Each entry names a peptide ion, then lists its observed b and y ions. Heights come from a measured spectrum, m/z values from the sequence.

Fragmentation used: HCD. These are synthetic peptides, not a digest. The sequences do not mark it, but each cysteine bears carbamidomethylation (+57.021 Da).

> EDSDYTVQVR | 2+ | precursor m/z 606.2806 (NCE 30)
175.1190 43 y1
245.0768 21 b2
274.1874 17 y2
402.2459 42 y3
447.1358 6 b4
501.3144 56 y4
602.3621 100 y5
765.4254 53 y6
880.4523 26 y7
967.4843 42 y8
1082.5112 15 y9

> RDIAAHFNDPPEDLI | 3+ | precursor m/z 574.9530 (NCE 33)
132.1019 57 y1
245.1860 16 y2
406.2141 9 b7++
463.2356 8 b8++
520.7490 100 b9++
527.2936 15 b5
569.2755 48 b10++
664.3525 22 b6
682.3231 8 b12++
739.8366 85 b13++
811.4210 9 b7
925.4639 9 b8
1040.4908 81 b9

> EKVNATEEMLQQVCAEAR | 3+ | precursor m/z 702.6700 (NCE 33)
175.1190 19 y1
246.1561 26 y2
258.1448 2 b2
303.6368 7 y5++
353.1711 6 y6++
357.2133 5 b3
375.1987 14 y3
446.2358 20 y4
451.2167 2 b8++
471.2562 2 b4
542.2933 6 b5
606.2664 100 y5
643.3409 2 b6
705.3348 72 y6
772.3835 6 b7
833.3934 73 y7
866.4056 3 b15++
901.4261 28 b8
961.4520 46 y8
1032.4667 30 b9
1074.5360 9 y9
1145.5507 13 b10
1273.6093 4 b11

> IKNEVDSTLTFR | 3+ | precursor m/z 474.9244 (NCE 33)
175.1190 20 y1
212.1212 2 y3++
242.1863 6 b2
243.1396 4 b4++
268.6632 2 y4++
292.6738 1 b5++
322.1874 20 y2
350.1872 4 b6++
356.2292 3 b3
393.7032 1 b7++
423.2350 100 y3
485.2718 9 b4
536.3191 64 y4
584.3402 4 b5
637.3668 19 y5
655.3409 3 y11++
699.3672 7 b6
724.3988 18 y6
786.3992 3 b7
839.4258 15 y7
887.4469 3 b8
938.4942 1 y8
1000.5309 1 b9
1067.5367 1 y9
1181.5797 1 y10

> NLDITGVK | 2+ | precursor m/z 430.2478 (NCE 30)
147.1128 19 y1
228.1343 14 b2
246.1812 6 y2
259.1708 1 y5++
303.2027 22 y3
343.1612 4 b3
373.2263 1 y7++
404.2504 34 y4
517.3344 30 y5
632.3614 100 y6
745.4454 12 y7

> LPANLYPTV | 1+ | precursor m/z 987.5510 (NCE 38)
211.1441 13 b2
219.1339 15 y2
282.1812 11 b3
316.1867 17 y3
396.2242 100 b4
509.3082 18 b5